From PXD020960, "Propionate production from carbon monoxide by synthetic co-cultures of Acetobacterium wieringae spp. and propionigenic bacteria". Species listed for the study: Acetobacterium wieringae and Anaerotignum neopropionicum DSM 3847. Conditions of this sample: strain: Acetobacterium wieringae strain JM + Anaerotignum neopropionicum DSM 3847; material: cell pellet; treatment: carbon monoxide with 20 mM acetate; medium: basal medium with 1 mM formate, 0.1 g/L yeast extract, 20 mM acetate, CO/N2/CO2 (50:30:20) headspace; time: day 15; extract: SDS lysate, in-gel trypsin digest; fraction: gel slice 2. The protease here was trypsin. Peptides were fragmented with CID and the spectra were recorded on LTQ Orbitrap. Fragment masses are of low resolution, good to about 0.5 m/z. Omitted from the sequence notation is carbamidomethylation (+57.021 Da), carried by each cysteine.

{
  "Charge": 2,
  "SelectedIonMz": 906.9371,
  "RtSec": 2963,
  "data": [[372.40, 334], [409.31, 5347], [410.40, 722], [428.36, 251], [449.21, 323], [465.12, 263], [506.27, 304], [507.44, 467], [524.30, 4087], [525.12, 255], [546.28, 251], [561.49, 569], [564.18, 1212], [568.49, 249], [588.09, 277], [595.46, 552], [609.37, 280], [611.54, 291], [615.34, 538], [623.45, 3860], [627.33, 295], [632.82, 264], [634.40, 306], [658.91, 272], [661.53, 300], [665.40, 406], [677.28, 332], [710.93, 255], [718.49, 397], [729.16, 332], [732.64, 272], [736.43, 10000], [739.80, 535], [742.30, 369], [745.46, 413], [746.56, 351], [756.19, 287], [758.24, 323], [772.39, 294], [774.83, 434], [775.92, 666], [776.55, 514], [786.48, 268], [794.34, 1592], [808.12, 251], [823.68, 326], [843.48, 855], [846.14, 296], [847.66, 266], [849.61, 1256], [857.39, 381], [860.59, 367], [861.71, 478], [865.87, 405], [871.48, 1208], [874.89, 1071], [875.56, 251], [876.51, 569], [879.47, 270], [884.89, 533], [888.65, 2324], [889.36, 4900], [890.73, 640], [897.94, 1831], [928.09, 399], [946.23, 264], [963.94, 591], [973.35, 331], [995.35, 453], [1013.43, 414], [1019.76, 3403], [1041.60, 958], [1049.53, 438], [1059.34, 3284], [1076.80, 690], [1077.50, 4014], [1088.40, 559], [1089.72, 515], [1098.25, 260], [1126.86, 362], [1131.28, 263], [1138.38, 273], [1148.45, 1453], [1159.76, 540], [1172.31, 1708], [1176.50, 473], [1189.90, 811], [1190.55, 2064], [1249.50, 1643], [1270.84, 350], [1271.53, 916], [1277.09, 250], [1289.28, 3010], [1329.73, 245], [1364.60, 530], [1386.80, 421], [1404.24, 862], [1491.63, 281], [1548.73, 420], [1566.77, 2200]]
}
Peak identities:
y3 +SFR	409.31
y4 +D	524.30
y5 +V	623.45
y6 +L	736.43
y7 +I	849.61
y9 +IG	1019.76
y10 +E	1148.45
y11 +T	1249.50
y12 +D	1364.60
y14 +DS	1566.77
b4	449.21
b5 +D	564.18
b6 +T	665.40
b7 +E	794.34
b10 +IGI	1077.50
b11 +L	1190.55
b14 +VDS	1491.63
y4-H2O	506.27
y6-H2O	718.49
y8-H2O	888.65
y14-H2O	1548.73
b5-H2O	546.28
b8-H2O	889.36
b12-H2O	1271.53
b13-H2O	1386.80
parent-H2O^2+	897.94
y3 iso1	410.40
y4 iso1	525.12
Peptide candidates: {"VM(+15.99)DSDTEIGILVDSFR": 0.99}
PTMs: oxidation on M2; Chemical formula: C77H125N19O29S; Theoretical neutral mass: 1811.8611 Da; Backbone bonds with an ion: 11 of 15; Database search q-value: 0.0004; Protein: DUF1015 domain-containing protein (CLNEO_00460, A0A136WHE9); Protein positions: 186-201; Neutral mass: 1811.860 Da; Specificity: one end was not made by the enzyme